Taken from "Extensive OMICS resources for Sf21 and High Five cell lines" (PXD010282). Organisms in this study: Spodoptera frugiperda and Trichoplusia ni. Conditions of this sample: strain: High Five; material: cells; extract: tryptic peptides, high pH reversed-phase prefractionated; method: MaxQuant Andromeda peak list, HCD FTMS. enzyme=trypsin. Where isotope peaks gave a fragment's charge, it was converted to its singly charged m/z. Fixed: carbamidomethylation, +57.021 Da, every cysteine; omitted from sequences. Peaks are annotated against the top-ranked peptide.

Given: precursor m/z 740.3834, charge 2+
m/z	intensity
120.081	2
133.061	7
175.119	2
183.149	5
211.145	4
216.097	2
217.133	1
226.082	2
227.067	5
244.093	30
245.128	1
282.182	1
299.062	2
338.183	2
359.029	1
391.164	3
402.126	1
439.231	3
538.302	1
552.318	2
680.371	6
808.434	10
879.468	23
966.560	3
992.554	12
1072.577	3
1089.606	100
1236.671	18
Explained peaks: y1+ +R 175.12, y2+ +Y 338.18, y3+ +T 439.23, y4+ +I 552.32, y5+ +Q 680.37, y6+ +Q 808.43, y7+ +A 879.47, y8+ +L 992.55, y9+ +P 1089.61, y10+ +F 1236.67, b2+ +DQ 244.09, b3+ +F 391.16, y9-NH3+ 1072.58, b2-H2O+ 226.08, b2-NH3+ 227.07, a2+ 216.10, int PL-CO 183.15, int PL 211.15, int FP-CO 217.13, int FP 245.13, int PLA 282.18, int PLAQQ 538.30, imm(F) 120.08
Leading candidate: DQFPLAQQITYR
Match probability: 0.99
Chemical formula: C67H102N18O20
Calculated monoisotopic mass: 1478.7518 Da
Precursor error: +0.3 ppm
Share of listed intensity explained: 95%
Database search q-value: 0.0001
Neutral mass: 1478.752 Da
Order not fixed by the main ion series: D1-Q2